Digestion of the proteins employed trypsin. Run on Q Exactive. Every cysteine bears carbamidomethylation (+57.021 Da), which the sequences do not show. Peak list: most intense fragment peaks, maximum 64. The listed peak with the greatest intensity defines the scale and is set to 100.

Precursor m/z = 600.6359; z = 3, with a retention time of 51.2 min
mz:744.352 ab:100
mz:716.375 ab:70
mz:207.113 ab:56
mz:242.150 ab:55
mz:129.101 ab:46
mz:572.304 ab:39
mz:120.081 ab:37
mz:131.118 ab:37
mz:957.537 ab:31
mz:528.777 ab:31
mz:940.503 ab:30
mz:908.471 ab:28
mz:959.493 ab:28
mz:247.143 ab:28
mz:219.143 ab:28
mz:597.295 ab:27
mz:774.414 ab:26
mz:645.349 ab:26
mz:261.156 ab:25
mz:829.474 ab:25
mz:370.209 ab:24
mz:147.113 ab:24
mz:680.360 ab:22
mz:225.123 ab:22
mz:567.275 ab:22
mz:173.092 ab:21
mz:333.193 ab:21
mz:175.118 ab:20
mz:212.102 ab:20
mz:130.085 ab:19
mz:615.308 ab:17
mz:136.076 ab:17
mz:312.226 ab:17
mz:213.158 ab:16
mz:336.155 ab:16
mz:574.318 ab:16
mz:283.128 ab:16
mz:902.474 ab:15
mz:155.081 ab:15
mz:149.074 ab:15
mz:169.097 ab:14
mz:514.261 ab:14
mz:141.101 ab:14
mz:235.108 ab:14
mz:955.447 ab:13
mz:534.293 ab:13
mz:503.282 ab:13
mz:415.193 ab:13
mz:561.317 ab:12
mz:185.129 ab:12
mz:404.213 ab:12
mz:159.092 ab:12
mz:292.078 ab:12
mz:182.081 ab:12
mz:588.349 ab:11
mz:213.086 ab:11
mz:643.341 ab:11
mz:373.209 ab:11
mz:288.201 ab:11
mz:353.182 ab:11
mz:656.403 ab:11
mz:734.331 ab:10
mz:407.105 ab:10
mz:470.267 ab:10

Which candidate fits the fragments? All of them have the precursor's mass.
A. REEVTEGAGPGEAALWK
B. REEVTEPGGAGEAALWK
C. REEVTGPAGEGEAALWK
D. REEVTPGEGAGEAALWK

Choose B, REEVTEPGGAGEAALWK.

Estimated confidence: 0.99
Fragment assignments: 129.101 y1-H2O, 130.085 y1-NH3, 147.113 y1, 159.092 imm(W), 212.102 int PGG, 333.193 y2, 415.193 b3, 514.261 b4, 528.777 y11 2+, 588.349 y5, 597.295 b5-H2O, 615.308 b5, 744.352 b6, 774.414 y7, 902.474 y9, 955.447 b9, 959.493 y10